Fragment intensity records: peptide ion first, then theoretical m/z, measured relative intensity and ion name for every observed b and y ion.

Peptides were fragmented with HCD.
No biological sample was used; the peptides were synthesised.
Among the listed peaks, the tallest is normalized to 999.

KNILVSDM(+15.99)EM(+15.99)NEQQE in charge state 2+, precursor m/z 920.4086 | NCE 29
148.0604 ... 80 y1
243.1452 ... 90 b2
276.1190 ... 270 y2
356.2292 ... 290 b3
404.1776 ... 120 y3
469.3133 ... 370 b4
533.2202 ... 20 y4
568.3817 ... 999 b5
597.2807 ... 20 b10++
647.2631 ... 50 y5
654.3021 ... 10 b11++
655.4138 ... 90 b6
718.8234 ... 150 b12++
770.4407 ... 110 b7
782.8527 ... 70 b13++
794.2985 ... 20 y6
846.8820 ... 40 b14++
917.4761 ... 60 b8
923.3411 ... 20 y7
1046.5187 ... 80 b9
1070.3765 ... 20 y8
1193.5541 ... 70 b10
1272.4354 ... 30 y10
1307.5970 ... 60 b11
1436.6396 ... 50 b12
1564.6981 ... 20 b13

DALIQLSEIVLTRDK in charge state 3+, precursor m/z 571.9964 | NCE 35
147.1128 ... 77 y1
187.0713 ... 911 b2
262.1397 ... 55 y2
300.1554 ... 867 b3
316.6899 ... 22 y5++
366.2242 ... 44 y6++
413.2395 ... 77 b4
418.2408 ... 121 y3
422.7662 ... 66 y7++
487.2875 ... 44 y8++
519.2885 ... 373 y4
530.8035 ... 263 y9++
541.2980 ... 33 b5
587.3455 ... 527 y10++
632.3726 ... 724 y5
651.3748 ... 988 y11++
654.3821 ... 22 b6
707.9169 ... 999 y12++
731.4410 ... 801 y6
764.4589 ... 307 y13++
844.5251 ... 417 y7
973.5677 ... 263 y8
1060.5997 ... 779 y9
1173.6837 ... 472 y10
1301.7423 ... 55 y11

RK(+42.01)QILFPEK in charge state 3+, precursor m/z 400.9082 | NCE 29
147.1128 ... 150 y1
164.1106 ... 20 b2++
187.1077 ... 40 y3++
228.1399 ... 290 b3++
260.6419 ... 30 y4++
276.1554 ... 130 y2
284.6819 ... 10 b4++
327.2139 ... 190 b2
373.2082 ... 999 y3
455.2725 ... 919 b3
520.2766 ... 589 y4
568.3566 ... 729 b4
633.3607 ... 150 y5
681.4406 ... 230 b5
746.4447 ... 40 y6

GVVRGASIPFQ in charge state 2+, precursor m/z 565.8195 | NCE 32
147.0764 ... 539 y1
294.1448 ... 200 y2
391.1976 ... 480 y3
412.2667 ... 30 b4
419.2507 ... 40 b9++
504.2816 ... 10 y4
540.3253 ... 20 b6
627.3573 ... 170 b7
740.4413 ... 999 b8
984.5625 ... 290 b10

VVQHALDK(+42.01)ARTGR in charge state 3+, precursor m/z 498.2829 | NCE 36
175.1190 ... 40 y1
199.1441 ... 100 b2
232.1404 ... 20 y2
280.6668 ... 10 y5++
327.2027 ... 30 b3
333.1881 ... 50 y3
365.7196 ... 350 y6++
423.2330 ... 120 y7++
479.7751 ... 310 y8++
515.2936 ... 999 y9++
583.8231 ... 829 y10++
647.8524 ... 360 y11++
697.3866 ... 100 y12++
730.4318 ... 70 y6
845.4588 ... 20 y7
958.5428 ... 20 y8
1029.5800 ... 20 y9

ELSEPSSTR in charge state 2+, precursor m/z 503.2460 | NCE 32
175.1190 ... 30 y1
243.1339 ... 70 b2
274.1454 ... 200 y5++
276.1666 ... 30 y2
330.1660 ... 20 b3
363.1987 ... 40 y3
450.2307 ... 80 y4
547.2834 ... 999 y5
676.3260 ... 70 y6
763.3581 ... 410 y7
876.4421 ... 10 y8

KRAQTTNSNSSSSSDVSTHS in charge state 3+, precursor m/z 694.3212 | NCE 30
243.1088 ... 527 y2
344.1565 ... 222 y3
400.7223 ... 111 b7++
431.1885 ... 500 y4
444.2383 ... 166 b8++
501.2598 ... 444 b9++
530.2569 ... 333 y5
544.7758 ... 444 b10++
588.2918 ... 278 b11++
631.8078 ... 139 b12++
645.2839 ... 278 y6
675.3239 ... 111 b13++
732.3159 ... 472 y7
776.3533 ... 278 b15++
800.4373 ... 250 b7
819.3479 ... 749 y8
887.4694 ... 166 b8
906.3799 ... 999 y9
919.9274 ... 111 b18++
976.9307 ... 83 y19++
993.4120 ... 611 y10
1001.5123 ... 194 b9
1080.4440 ... 444 y11
1194.4869 ... 111 y12

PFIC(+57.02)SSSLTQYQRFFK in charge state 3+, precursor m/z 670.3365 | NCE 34
147.1128 ... 200 y1
245.1284 ... 999 b2
294.1812 ... 140 y2
358.2125 ... 140 b3
441.2496 ... 60 y3
444.7400 ... 30 y6++
508.7693 ... 20 y7++
518.2432 ... 70 b4
559.2931 ... 80 y8++
597.3508 ... 160 y4
615.8351 ... 30 y9++
659.3511 ... 40 y10++
692.3073 ... 20 b6
702.8671 ... 70 y11++
725.4093 ... 240 y5
746.3832 ... 150 y12++
779.3392 ... 80 b7
784.8799 ... 30 b13++
826.3985 ... 440 y13++
882.9406 ... 280 y14++
888.4727 ... 420 y6
892.4233 ... 20 b8
956.4747 ... 110 y15++
1016.5312 ... 280 y7
1117.5789 ... 370 y8
1230.6630 ... 110 y9
1317.6949 ... 100 y10
1404.7271 ... 90 y11
1491.7590 ... 140 y12
1651.7897 ... 50 y13

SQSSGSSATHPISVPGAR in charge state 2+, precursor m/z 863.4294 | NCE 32
175.1190 ... 80 y1
216.0979 ... 130 b2
303.1299 ... 30 b3
400.2303 ... 500 y4
467.2669 ... 40 y9++
499.2987 ... 70 y5
586.3307 ... 170 y6
596.8253 ... 40 y12++
668.8521 ... 50 y14++
692.2845 ... 40 b8
699.4148 ... 40 y7
712.3680 ... 40 y15++
755.8840 ... 170 y16++
796.4676 ... 999 y8
930.3912 ... 210 b10
933.5265 ... 260 y9
1034.5741 ... 170 y10
1105.6113 ... 110 y11
1140.5280 ... 30 b12
1192.6433 ... 80 y12
1227.5601 ... 30 b13
1326.6284 ... 50 b14
1336.6968 ... 50 y14
1423.7288 ... 50 y15
1510.7609 ... 60 y16

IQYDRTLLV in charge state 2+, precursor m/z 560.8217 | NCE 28
118.0863 ... 60 y1
231.1703 ... 140 y2
242.1499 ... 290 b2
389.1981 ... 60 b6++
445.7402 ... 110 b7++
502.2822 ... 40 b8++
504.2797 ... 20 y8++
601.4032 ... 30 y5
676.3413 ... 20 b5
716.4301 ... 100 y6
777.3890 ... 100 b6
879.4935 ... 999 y7
890.4730 ... 410 b7
1003.5571 ... 130 b8
1007.5520 ... 150 y8

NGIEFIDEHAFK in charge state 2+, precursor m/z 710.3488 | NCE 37
147.1128 ... 100 y1
172.0717 ... 999 b2
285.1557 ... 569 b3
294.1812 ... 120 y2
365.2183 ... 150 y3
414.1983 ... 60 b4
502.2773 ... 270 y4
503.7533 ... 20 y8++
631.3198 ... 200 y5
746.3468 ... 260 y6
859.4308 ... 220 y7
1006.4993 ... 250 y8
1135.5419 ... 270 y9
1248.6259 ... 20 y10

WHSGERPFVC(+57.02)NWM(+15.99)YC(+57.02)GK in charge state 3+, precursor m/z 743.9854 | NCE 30
147.1128 ... 60 y1
204.1343 ... 150 y2
324.1455 ... 849 b2
364.1649 ... 170 y3
411.1775 ... 60 b3
527.2283 ... 130 y4
548.7698 ... 20 b9++
674.2637 ... 40 y5
685.8066 ... 80 b11++
739.3067 ... 90 y11++
778.8463 ... 20 b12++
817.3572 ... 30 y12++
852.3640 ... 50 b13++
860.3430 ... 30 y6
910.3893 ... 160 y14++
953.9053 ... 999 y15++
974.3859 ... 10 y7
1013.9109 ... 40 b15++
1022.4348 ... 90 y16++
1134.4165 ... 40 y8

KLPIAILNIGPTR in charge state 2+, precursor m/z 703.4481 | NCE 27
175.1190 ... 30 y1
242.1863 ... 150 b2
339.2391 ... 10 b3
373.2194 ... 50 y3
430.2408 ... 110 y4
452.3231 ... 30 b4
523.3602 ... 20 b5
543.3250 ... 40 y5
582.8586 ... 999 y11++
636.4443 ... 20 b6
639.4006 ... 130 y12++
657.3679 ... 120 y6
749.5284 ... 20 b7
770.4519 ... 180 y7
863.5713 ... 20 b8
883.5359 ... 150 y8
954.5731 ... 270 y9
976.6553 ... 10 b9
1067.6571 ... 50 y10
1164.7100 ... 579 y11
1277.7939 ... 40 y12